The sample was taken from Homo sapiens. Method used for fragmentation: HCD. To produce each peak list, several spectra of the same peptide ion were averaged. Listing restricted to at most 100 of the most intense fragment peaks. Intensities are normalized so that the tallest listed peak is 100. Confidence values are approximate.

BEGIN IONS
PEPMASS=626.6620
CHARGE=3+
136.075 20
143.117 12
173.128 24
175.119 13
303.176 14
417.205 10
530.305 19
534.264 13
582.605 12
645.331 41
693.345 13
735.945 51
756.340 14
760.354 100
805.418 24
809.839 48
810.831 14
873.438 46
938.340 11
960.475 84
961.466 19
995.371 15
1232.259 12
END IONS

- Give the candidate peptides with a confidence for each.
  GGKYQGTILSIDDNLQR
Est. probability: 0.99

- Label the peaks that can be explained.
  175.119 [y1+] | 303.176 [y2+] | 530.305 [y4+] | 645.331 [y5+] | 760.354 [y6+] | 873.438 [y7+] | 960.475 [y8+] | 534.264 [b5+] | 805.418 [b8+] | 136.075 [Imm-Y] | 961.466 [y8+ isotope]

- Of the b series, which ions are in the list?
  b5 and b8.

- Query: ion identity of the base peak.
  Identity of m/z 760.354: y6+ - the last 6 residues (DDNLQR), charge 1+.